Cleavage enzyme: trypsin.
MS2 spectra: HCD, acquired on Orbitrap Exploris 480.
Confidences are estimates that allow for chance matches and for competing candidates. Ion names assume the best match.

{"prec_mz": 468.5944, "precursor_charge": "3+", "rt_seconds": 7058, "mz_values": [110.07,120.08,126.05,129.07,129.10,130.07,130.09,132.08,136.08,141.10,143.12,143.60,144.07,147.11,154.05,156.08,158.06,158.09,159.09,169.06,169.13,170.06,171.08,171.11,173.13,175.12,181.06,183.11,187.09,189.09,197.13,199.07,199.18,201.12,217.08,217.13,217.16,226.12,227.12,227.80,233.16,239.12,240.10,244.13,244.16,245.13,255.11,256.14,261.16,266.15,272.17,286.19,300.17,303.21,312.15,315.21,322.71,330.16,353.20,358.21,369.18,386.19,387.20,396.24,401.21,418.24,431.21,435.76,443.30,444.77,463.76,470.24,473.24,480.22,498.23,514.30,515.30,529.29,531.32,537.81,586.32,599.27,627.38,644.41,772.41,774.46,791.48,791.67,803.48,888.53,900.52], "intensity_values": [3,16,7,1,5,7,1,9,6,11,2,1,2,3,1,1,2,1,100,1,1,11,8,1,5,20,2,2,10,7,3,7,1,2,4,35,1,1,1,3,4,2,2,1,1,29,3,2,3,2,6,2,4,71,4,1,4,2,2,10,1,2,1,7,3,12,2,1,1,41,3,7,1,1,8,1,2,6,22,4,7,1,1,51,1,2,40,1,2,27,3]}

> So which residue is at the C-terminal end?
It is arginine (R).

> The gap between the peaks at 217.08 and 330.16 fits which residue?
That is a gap of 113.08, so it matches leucine or isoleucine (L/I) (residue mass 113.08).

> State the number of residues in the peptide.
The peptide has 11 residues.

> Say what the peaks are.
120.08 imm. F, 143.60 y2-NH3^2, 158.09 y1-NH3, 159.09 imm. W, 173.13 internal SL-CO, 175.12 y1, 183.11 internal SL-H2O, 189.09 a2, 199.07 b2-H2O, 201.12 internal SL, 217.08 b2, 217.13 internal PF-CO, 233.16 internal FL-CO, 244.13 internal DK, 245.13 internal PF, 261.16 internal FL, 272.17 internal LW-CO, 286.19 y2-NH3, 300.17 internal LW, 303.21 y2, 312.15 b3-H2O, 322.71 y5^2, 330.16 b3, 358.21 internal PFL, 396.24 y6^2, 401.21 y3-NH3, 418.24 y3, 431.21 internal WPF, 435.76 y7-H2O^2, 444.77 y7^2, 498.23 b4-H2O, 514.30 y4-NH3, 529.29 y8-NH3^2, 531.32 y4, 537.81 y8^2, 586.32 internal PFLID, 627.38 y5-NH3, 644.41 y5, 774.46 y6-NH3, 791.48 y6, 888.53 y7

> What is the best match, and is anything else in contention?
ESLWPFLIDKR - firm, 99%

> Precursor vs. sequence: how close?
Calculation gives m/z 468.5942, hence an error of +0.3 ppm.